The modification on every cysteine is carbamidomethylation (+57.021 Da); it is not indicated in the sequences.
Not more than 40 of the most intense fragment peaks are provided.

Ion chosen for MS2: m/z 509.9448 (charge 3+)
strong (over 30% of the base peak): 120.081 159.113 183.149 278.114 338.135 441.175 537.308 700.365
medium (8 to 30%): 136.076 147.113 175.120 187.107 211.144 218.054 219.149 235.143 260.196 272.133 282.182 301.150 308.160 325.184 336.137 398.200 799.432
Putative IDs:
1. SVNPIAFVYNYLK (prob. 99%)
PTMs: none | Mass error: -0.5 ppm | Share of listed intensity explained: 75% | Cleavages seen: 7 of 12 | Order taken from the database: S1-V2, I5-F7, Y9-Y11
Peak assignments:
- 147.113: y1
- 260.196: y2
- 700.365: y5
- 799.432: y6
- 187.107: b2
- 301.150: b3
- 398.200: b4
- 159.113: a2
- 183.149: int PI-CO
- 211.144: int PI
- 278.114: int YN
- 282.182: int PIA
- 325.184: int NPI
- 441.175: int YNY
- 120.081: imm F
- 136.076: imm Y

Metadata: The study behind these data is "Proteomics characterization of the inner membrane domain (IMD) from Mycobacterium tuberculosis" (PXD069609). Origin (species): Mycobacterium tuberculosis TBR27. Membrane fractions pelleted, SDS-PAGE short run, in-gel trypsin digestion; nanoLC on C18 column, 150 min gradient, Q Exactive DDA, HCD. Experimental condition: material: inner membrane domain fraction; medium: Middlebrook 7H9 with OADC. The proteins were cleaved with trypsin. The data come from Q Exactive.